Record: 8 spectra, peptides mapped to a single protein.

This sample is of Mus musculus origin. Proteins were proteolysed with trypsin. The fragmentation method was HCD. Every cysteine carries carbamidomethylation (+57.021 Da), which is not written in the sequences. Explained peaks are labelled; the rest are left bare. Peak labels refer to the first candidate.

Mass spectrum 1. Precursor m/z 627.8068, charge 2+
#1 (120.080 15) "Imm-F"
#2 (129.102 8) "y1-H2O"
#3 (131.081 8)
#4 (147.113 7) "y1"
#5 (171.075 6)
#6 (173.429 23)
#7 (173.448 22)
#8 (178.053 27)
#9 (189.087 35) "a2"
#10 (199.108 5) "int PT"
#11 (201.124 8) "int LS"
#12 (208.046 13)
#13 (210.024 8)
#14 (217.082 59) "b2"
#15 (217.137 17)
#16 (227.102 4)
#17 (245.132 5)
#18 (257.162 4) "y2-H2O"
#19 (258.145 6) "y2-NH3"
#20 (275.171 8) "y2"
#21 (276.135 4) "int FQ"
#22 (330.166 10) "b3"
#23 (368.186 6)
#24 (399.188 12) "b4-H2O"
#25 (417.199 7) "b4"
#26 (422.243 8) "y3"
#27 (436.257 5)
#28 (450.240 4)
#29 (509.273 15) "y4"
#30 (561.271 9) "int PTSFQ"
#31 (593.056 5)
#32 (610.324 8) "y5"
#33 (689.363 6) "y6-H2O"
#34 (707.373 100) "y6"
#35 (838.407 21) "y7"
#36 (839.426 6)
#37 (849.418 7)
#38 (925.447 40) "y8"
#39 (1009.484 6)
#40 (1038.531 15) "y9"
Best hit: SELSMPTSFQK
Probability: 99%

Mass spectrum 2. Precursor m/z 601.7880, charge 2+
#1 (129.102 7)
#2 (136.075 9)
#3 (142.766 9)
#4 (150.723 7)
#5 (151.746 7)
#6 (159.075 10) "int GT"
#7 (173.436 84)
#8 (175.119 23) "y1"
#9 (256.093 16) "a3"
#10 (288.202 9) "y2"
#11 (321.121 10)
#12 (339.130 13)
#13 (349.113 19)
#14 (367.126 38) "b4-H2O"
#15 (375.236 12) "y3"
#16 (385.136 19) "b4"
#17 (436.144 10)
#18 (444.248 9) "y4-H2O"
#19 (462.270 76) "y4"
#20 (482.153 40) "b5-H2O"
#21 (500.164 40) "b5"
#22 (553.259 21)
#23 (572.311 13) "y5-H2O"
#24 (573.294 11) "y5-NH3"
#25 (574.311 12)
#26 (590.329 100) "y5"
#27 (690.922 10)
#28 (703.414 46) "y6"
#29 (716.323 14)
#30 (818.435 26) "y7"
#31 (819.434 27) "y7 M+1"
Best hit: (-17.03)-QDGTDLQSSLR
Probability: 99%

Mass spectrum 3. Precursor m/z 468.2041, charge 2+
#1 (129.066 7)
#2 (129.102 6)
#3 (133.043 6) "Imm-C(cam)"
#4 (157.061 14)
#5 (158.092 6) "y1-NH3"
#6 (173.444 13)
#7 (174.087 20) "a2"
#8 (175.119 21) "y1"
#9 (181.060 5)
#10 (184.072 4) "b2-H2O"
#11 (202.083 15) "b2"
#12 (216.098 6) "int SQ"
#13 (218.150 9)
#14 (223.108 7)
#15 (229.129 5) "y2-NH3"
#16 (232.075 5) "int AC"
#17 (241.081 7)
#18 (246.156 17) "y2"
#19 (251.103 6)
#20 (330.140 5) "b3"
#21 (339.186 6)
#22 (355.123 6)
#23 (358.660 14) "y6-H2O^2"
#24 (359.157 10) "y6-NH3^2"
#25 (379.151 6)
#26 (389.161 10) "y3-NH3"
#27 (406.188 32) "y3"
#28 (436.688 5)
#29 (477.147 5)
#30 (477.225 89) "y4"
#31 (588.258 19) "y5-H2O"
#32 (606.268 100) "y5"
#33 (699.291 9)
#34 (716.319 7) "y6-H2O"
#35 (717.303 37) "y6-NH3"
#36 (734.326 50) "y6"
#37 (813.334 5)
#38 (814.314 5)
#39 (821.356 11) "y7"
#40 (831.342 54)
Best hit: NSQEACAR
Probability: 99%

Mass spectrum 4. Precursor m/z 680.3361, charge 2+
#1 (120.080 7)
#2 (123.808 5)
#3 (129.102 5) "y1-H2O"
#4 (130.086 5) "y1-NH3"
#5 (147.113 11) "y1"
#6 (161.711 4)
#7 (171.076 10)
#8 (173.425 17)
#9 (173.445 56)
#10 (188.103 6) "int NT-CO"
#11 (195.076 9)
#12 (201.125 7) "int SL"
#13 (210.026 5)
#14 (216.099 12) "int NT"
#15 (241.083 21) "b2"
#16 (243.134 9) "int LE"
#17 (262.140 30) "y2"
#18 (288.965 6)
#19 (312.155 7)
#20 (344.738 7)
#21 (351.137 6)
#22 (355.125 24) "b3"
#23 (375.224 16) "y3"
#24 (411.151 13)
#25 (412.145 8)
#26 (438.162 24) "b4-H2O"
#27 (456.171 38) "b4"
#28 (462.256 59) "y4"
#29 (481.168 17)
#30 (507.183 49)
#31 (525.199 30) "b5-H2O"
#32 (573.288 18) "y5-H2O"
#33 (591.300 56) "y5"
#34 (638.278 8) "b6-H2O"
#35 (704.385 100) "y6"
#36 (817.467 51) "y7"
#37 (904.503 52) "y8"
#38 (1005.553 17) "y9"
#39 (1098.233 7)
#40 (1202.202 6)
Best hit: (-17.03)-QENTSLLESLDK
Probability: 99%

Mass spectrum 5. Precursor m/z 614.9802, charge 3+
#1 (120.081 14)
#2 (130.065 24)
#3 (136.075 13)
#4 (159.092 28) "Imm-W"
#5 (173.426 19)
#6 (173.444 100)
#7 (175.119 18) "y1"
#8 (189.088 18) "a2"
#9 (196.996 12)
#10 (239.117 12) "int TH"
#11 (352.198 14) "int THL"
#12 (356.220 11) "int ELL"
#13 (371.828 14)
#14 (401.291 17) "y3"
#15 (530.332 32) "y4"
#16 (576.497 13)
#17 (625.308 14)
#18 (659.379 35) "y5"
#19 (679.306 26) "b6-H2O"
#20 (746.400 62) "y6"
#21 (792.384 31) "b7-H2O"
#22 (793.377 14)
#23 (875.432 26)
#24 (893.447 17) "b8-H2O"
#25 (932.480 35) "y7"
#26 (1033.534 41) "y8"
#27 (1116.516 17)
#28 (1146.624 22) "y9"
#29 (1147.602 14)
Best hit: ESLETHLTWSEELLR
Probability: 99%

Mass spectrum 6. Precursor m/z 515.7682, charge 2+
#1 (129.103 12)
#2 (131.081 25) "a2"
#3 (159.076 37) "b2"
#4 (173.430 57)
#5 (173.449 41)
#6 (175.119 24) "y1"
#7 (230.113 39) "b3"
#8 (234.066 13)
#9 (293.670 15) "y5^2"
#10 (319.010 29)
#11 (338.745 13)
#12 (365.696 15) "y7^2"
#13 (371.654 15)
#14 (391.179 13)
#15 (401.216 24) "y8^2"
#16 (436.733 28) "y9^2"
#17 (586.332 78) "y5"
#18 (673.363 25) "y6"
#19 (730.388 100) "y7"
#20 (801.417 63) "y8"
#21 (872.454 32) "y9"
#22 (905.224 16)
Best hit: SAAAGSPGKER
Probability: 99%

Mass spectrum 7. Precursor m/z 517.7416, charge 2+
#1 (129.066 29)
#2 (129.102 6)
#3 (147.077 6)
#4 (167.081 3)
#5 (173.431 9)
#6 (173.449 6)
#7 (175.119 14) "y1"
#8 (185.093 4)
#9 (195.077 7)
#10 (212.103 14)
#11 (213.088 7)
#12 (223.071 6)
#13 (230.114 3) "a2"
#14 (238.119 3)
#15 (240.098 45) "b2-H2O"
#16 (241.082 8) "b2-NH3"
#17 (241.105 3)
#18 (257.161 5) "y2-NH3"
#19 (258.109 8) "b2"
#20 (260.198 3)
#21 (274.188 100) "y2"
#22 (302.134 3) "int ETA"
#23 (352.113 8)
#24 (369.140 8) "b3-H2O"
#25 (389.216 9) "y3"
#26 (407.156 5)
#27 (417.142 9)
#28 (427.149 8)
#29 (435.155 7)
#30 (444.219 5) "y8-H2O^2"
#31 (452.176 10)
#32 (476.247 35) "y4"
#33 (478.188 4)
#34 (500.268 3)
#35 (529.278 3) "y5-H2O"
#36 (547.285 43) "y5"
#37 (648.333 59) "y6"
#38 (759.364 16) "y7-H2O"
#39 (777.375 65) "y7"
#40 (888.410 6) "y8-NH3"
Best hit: EQETASDVR
Probability: 99%

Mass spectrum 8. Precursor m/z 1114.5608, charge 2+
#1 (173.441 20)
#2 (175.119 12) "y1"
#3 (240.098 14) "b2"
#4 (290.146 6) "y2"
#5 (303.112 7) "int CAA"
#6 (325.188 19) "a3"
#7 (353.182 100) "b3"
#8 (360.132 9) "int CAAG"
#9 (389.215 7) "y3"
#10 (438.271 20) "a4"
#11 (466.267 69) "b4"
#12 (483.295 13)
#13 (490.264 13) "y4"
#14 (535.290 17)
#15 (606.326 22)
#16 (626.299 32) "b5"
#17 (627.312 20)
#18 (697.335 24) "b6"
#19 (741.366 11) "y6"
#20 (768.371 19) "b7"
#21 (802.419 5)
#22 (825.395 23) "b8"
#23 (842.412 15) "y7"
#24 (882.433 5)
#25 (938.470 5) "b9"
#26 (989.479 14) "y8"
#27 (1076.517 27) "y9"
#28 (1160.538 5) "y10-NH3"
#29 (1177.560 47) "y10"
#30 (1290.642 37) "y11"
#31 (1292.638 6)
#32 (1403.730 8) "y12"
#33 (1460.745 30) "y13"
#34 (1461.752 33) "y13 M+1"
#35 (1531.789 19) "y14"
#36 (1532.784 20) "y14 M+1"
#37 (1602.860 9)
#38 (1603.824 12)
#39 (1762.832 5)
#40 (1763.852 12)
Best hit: (-17.03)-QQLLCAAGLLTSFTNHTVDR
Probability: 99%

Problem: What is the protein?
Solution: Pericentrin (Pcnt, P48725).